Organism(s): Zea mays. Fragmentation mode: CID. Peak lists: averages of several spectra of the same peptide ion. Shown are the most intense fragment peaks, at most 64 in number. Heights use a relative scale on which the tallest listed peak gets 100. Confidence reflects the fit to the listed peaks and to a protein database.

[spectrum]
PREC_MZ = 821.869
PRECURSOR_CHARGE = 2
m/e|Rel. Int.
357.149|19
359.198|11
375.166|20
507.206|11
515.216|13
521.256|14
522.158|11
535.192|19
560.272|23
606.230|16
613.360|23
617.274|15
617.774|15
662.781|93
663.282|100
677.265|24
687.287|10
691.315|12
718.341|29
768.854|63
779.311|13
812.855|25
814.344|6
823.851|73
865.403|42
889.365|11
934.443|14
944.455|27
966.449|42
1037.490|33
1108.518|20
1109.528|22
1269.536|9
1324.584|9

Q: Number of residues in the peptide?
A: Its length is 15 residues.

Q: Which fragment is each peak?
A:
- 357.149: b3-H2O
- 359.198: y3
- 375.166: b3
- 507.206: a4
- 535.192: b4
- 560.272: y5
- 606.230: b5
- 677.265: b6
- 691.315: y13^2
- 718.341: y7
- 812.855: parent-H2O^2
- 865.403: y8
- 966.449: y9
- 1037.490: y10
- 1108.518: y11
- 1109.528: y11 M+1

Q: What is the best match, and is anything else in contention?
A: C[+57.0215]TLC[+57.0215]AATFSASNPSR, 0.99

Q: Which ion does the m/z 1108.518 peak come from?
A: m/z 1108.518: y11, the last 11 residues (AATFSASNPSR), charge 1+.

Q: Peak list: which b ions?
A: b3, b4, b5 and b6.

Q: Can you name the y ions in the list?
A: y3, y5, y7, y8, y9, y10, y11 and y13.